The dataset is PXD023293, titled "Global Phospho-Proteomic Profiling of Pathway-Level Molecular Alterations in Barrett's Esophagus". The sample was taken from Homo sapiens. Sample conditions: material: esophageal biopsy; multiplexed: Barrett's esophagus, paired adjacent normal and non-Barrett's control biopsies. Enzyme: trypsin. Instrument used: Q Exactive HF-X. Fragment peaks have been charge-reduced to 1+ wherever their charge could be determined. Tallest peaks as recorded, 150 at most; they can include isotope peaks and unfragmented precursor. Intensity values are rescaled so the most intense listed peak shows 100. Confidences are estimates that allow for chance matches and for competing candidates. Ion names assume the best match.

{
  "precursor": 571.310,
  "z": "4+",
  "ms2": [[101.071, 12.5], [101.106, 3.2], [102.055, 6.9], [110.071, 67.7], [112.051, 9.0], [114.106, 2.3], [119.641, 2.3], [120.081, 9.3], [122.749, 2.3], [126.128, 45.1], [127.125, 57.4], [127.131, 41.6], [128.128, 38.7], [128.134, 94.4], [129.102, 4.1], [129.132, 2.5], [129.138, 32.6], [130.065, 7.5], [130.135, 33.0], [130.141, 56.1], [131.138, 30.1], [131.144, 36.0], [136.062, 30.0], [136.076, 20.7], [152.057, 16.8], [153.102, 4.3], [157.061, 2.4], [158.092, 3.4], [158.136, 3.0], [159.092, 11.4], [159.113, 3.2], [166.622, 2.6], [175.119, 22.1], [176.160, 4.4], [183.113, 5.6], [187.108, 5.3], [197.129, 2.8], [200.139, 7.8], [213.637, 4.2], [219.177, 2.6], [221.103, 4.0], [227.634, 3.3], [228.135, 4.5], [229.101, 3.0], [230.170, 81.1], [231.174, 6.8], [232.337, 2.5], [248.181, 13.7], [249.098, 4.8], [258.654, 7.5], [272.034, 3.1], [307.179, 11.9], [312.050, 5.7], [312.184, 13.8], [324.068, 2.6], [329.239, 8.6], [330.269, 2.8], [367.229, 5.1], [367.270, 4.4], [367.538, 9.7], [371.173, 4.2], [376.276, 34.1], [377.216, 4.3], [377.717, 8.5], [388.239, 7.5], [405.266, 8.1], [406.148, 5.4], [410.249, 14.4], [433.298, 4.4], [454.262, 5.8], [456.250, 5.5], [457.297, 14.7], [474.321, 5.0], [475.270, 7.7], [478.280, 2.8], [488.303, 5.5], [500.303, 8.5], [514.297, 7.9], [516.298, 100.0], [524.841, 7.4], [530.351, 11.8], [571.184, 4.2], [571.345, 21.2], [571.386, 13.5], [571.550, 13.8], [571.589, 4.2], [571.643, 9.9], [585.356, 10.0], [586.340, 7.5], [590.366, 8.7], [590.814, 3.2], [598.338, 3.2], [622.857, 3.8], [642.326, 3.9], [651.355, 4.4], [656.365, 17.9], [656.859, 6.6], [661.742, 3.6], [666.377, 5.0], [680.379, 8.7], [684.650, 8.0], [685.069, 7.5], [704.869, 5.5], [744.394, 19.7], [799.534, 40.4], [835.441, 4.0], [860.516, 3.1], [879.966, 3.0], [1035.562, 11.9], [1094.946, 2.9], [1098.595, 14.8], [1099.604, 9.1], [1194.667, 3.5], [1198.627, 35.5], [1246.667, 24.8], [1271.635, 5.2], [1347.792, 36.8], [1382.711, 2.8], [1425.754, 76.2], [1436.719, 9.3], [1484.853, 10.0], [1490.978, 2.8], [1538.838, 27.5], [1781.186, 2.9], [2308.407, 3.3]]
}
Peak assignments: 101.07: immonium Q, 102.06: immonium E, 126.13: reporter, 127.13: reporter, 127.13: reporter, 128.13: reporter, 128.13: reporter, 129.13: reporter, 129.14: reporter, 130.14: reporter, 130.14: reporter, 131.14: reporter, 131.14: reporter, 136.08: immonium Y, 230.17: tag ion, 231.17: tag ion M+1, 376.28: y1, 388.24: b2, 410.25: y5²⁺, 433.30: y2, 488.30: a3, 516.30: b3, 590.81: y8-H2O²⁺, 656.37: y9²⁺, 704.87: y10-NH3²⁺, 744.39: b5, 835.44: y12²⁺, 1035.56: y7, 1198.63: y8, 1425.75: y10, 1538.84: y11
Peptide candidates:
1) (tmt)-TGQPMINLYTDRETGK(tmt) 99%
Formula: C93[13C]8H166N24[15N]2O31S
Matched intensity: 55%
Backbone bonds with an ion: 11 of 15
Protein match: RNA-binding protein FUS (FUS, P35637)
Position in protein: 317-332
Species: Homo sapiens
Precursor neutral mass: 2281.211 Da
Residues the ladder does not order: T1-G2, T10-D11, R12-T14